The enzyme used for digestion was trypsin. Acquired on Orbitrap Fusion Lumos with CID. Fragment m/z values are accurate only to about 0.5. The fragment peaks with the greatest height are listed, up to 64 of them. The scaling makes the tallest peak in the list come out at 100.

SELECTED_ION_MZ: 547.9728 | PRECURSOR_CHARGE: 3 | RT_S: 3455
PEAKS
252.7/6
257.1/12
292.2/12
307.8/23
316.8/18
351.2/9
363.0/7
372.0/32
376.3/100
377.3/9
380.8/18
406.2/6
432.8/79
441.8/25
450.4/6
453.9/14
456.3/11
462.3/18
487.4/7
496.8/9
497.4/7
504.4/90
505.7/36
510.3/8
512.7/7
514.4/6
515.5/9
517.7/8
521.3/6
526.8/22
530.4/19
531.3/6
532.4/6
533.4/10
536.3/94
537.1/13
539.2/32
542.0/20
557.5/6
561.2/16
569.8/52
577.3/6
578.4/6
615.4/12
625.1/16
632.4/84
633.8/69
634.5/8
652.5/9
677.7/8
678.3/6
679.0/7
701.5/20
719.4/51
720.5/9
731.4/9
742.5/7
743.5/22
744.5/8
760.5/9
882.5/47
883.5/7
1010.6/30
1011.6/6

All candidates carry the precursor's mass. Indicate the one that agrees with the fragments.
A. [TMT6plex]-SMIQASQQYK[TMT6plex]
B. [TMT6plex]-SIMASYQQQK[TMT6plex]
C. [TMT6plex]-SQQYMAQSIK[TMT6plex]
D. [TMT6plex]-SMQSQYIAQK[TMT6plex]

B
Series b and y, matched ions: 7 for A, 13 for B, 3 for C and 5 for D.

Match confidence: very strong
Fragment matches: y2(2+) 252.7; y3(2+) or b4(2+) 316.8; b5-18(2+) 351.2; y1 376.3; y1 M+1 377.3; y4(2+) 380.8; b6-18(2+) 432.8; b6(2+) 441.8; y5(2+) 462.3; y2-17 487.4; b7-18(2+) or y6-18(2+) 496.8; y2 504.4; y6(2+) or b7(2+) 505.7; y7-18(2+) 532.4; a3 533.4; b8(2+) 569.8; y3-17 or b4-17 615.4; y3 or b4 632.4; b9(2+) 633.8; b5-18 701.5; b5 719.4; b5 M+1 720.5; y4-18 742.5; y4-17 743.5; y4-17 M+1 744.5; y4 760.5; b6 882.5; b6 M+1 883.5; y6 or b7 1010.6